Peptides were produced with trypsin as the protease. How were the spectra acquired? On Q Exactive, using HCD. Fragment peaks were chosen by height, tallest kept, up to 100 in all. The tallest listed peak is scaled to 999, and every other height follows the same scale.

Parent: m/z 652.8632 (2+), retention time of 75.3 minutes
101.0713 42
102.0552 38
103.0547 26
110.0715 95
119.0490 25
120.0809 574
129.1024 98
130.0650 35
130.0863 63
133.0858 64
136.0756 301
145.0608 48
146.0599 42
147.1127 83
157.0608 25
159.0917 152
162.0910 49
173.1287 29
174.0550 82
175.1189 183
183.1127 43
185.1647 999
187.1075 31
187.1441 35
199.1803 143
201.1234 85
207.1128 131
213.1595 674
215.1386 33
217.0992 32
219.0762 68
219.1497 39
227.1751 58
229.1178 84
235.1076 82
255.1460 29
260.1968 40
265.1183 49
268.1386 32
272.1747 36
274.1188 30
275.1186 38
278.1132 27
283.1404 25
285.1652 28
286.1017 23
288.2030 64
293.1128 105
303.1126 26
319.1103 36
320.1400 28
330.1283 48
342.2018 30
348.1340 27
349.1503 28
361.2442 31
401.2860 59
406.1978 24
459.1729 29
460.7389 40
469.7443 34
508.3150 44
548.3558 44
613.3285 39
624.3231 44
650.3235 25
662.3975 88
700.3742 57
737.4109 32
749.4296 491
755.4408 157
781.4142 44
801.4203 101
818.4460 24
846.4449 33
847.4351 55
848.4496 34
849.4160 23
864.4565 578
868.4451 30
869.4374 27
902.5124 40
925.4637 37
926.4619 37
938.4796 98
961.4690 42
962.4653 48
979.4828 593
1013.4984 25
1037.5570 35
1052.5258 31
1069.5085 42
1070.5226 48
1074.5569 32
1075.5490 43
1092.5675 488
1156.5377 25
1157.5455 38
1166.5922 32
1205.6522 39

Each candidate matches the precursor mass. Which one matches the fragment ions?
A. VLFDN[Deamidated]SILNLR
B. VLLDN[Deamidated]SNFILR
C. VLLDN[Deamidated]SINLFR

B, peptide VLLDN[Deamidated]SNFILR.

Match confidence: 99%
Fragment assignments:
- imm F, 120.0809
- y1, 175.1189
- a2, 185.1647
- int. LL-CO, 199.1803
- int. LD-CO, 201.1234
- b2, 213.1595
- int. LL, 227.1751
- int. LD, 229.1178
- y2, 288.2030
- int. LLD, 342.2018
- int. SNF, 349.1503
- y3, 401.2860
- y4, 548.3558
- y5, 662.3975
- y6, 749.4296
- y7-H2O, 846.4449
- y7-NH3, 847.4351
- y7, 864.4565
- y8-H2O, 961.4690
- y8-NH3, 962.4653
- y8, 979.4828
- y9-H2O, 1074.5569
- y9-NH3, 1075.5490
- y9, 1092.5675
- y10, 1205.6522